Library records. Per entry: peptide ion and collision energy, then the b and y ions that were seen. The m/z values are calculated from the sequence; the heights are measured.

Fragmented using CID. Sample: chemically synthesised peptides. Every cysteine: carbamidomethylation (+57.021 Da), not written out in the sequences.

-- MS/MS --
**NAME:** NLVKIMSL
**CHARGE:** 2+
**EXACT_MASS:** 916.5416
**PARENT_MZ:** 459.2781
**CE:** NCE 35
m/z, rel. int., Annotation
219.134, 8, y2
228.134, 36, b2
327.203, 21, b3
350.174, 2, y3
393.731, 2, b7^2+
402.257, 5, y7^2+
568.382, 2, b5
591.353, 31, y5
690.422, 100, y6
699.422, 11, b6
786.454, 7, b7

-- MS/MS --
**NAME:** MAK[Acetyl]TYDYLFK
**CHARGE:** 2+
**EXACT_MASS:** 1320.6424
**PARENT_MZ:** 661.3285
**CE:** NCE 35
m/z, rel. int., Annotation
203.085, 2, b2
294.181, 7, y2
343.181, 1, y5^2+
373.190, 54, b3
407.265, 5, y3
474.238, 11, b4
475.237, 1, y7^2+
560.290, 82, y8^2+
570.329, 15, y4
595.808, 19, y9^2+
637.301, 5, b5
685.356, 12, y5
752.328, 7, b6
848.419, 40, y6
915.392, 2, b7
949.467, 100, y7
1028.476, 6, b8
1119.572, 22, y8
1175.544, 5, b9
1190.609, 8, y9

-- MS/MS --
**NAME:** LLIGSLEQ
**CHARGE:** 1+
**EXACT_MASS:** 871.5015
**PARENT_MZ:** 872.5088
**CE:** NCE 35
m/z, rel. int., Annotation
276.119, 2, y2
340.259, 3, b3
389.203, 9, y3
397.281, 4, b4
476.235, 6, y4
484.313, 27, b5
533.257, 26, y5
597.397, 41, b6
646.341, 94, y6
726.440, 100, b7
759.425, 3, y7

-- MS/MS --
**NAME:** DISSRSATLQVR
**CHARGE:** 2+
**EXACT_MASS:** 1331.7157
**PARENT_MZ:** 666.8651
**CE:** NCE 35
m/z, rel. int., Annotation
402.246, 2, y3
509.294, 1, y9^2+
515.330, 2, y4
552.810, 4, y10^2+
559.283, 2, b5
609.352, 100, y11^2+
616.378, 3, y5
646.315, 2, b6
687.415, 4, y6
774.447, 12, y7
818.400, 2, b8
931.484, 3, b9
1059.543, 5, b10
1158.611, 4, b11

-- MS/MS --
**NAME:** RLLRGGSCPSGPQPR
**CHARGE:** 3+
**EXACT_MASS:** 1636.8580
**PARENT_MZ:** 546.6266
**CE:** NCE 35
m/z, rel. int., Annotation
175.119, 4, y1
249.145, 2, y4^2+
270.192, 6, b2
272.172, 8, y2
277.656, 1, y5^2+
298.703, 1, b5^2+
327.214, 2, b6^2+
369.698, 15, y7^2+
370.730, 7, b7^2+
383.277, 5, b3
400.230, 3, y3
449.714, 4, y8^2+
450.745, 22, b8^2+
497.283, 19, y4
499.272, 5, b9^2+
521.740, 4, y10^2+
539.378, 3, b4
554.305, 20, y5
571.298, 23, b11^2+
619.825, 12, b12^2+
628.302, 6, y12^2+
641.337, 19, y6
653.421, 2, b6
683.854, 100, b13^2+
684.844, 35, y13^2+
732.380, 17, b14^2+
738.389, 74, y7
740.453, 10, b7
741.386, 55, y14^2+
898.420, 4, y8
985.452, 1, y9
1099.495, 4, y11

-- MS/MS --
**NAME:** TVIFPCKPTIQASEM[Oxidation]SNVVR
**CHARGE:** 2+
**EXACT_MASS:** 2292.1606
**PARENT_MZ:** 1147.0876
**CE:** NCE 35
m/z, rel. int., Annotation
721.366, 4, y6
788.412, 4, y14^2+
846.454, 9, b7
916.953, 100, y16^2+
937.441, 9, y8
990.487, 61, y17^2+
1008.478, 13, y9
1047.030, 26, y18^2+
1136.536, 13, y10
1447.721, 91, y13
1575.816, 4, y14
1832.899, 35, y16

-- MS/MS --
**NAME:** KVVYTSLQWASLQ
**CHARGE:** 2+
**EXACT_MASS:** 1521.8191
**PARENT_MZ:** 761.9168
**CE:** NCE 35
m/z, rel. int., Annotation
228.171, 1, b2
260.160, 16, y2
327.239, 21, b3
347.193, 22, y3
418.230, 23, y4
490.302, 24, b4
553.306, 2, b9^2+
588.824, 5, b10^2+
591.350, 34, b5
604.309, 61, y5
632.340, 11, b11^2+
678.382, 13, b6
688.882, 22, b12^2+
732.367, 45, y6
791.466, 57, b7
845.452, 12, y7
919.525, 93, b8
932.484, 26, y8
1033.531, 28, y9
1105.604, 67, b9
1176.641, 100, b10
1196.595, 54, y10
1263.673, 49, b11
1295.663, 10, y11
1376.757, 85, b12

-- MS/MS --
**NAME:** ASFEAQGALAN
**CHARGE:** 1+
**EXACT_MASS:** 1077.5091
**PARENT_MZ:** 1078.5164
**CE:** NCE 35
m/z, rel. int., Annotation
435.187, 1, b4
506.225, 2, b5
573.299, 5, y6
634.283, 10, b6
644.336, 4, y7
691.305, 4, b7
762.342, 26, b8
773.379, 2, y8
875.426, 68, b9
920.447, 2, y9
946.463, 100, b10

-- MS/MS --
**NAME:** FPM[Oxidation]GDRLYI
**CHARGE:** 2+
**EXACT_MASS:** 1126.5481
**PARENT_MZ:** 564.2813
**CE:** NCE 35
m/z, rel. int., Annotation
245.128, 7, b2
295.165, 5, y2
392.164, 3, b3
417.202, 5, b7^2+
442.221, 10, y7^2+
490.747, 100, y8^2+
498.734, 48, b8^2+
679.377, 2, y5
720.313, 2, b6
736.399, 18, y6
833.397, 8, b7
883.434, 18, y7
980.487, 2, y8
996.461, 5, b8

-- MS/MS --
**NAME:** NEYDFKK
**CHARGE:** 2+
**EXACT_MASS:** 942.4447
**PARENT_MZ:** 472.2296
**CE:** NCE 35
m/z, rel. int., Annotation
147.113, 3, y1
244.093, 25, b2
275.208, 3, y2
350.687, 3, y5^2+
407.156, 19, b3
415.208, 14, y6^2+
422.276, 19, y3
522.183, 8, b4
537.303, 18, y4
669.251, 4, b5
700.366, 100, y5
797.346, 3, b6
829.409, 7, y6